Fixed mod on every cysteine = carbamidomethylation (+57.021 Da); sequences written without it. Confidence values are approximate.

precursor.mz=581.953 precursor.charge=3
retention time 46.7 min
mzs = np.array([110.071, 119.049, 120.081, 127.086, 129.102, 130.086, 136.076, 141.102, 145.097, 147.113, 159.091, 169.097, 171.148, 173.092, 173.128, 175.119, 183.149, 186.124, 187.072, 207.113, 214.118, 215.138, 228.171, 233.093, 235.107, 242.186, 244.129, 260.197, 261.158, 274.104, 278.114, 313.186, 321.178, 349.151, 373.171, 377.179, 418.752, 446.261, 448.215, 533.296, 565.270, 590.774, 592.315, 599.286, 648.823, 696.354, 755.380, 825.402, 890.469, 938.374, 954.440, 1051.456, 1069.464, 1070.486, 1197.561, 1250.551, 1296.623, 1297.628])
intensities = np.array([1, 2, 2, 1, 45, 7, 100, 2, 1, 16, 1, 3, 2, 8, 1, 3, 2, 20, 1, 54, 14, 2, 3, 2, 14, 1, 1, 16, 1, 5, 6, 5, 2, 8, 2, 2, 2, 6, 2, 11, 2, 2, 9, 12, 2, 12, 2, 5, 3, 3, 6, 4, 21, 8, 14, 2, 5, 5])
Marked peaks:
y1 147.113
y2 260.197
y4 446.261
y5 533.296
y6 696.354
y7 825.402
y8 954.440
y9 1069.464
y10 1197.561
y10^2+ 599.286
y11 1296.623
y11^2+ 648.823
y13^2+ 755.380
b2 235.107
b3 349.151
b4 448.215
y1-H2O 129.102
y1-NH3 130.086
y2-H2O 242.186
y9-H2O 1051.456
y10-NH3^2+ 590.774
a2 207.113
internal-NV-CO 186.124
internal-GE 187.072
internal-NV 214.118
internal-VK 228.171
internal-KD 244.129
internal-SGE 274.104
internal-YN 278.114
internal-NVV 313.186
internal-KDE 373.171
internal-YNV 377.179
imm Y 136.076
y11 isotope 1297.628
Peptide candidates:
1. AYNVVKDEEYSGEIK (confidence 0.99)
Intensity explained: 87%
Backbone bonds with an ion: 12 of 14
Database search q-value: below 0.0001
Species: Solanum lycopersicum
Neutral mass: 1742.837 Da
Order not shown by the fragments: A1-Y2, G12-E13

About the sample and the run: The sample is from Solanum lycopersicum. The digest was prepared with trypsin. Recorded on Q Exactive.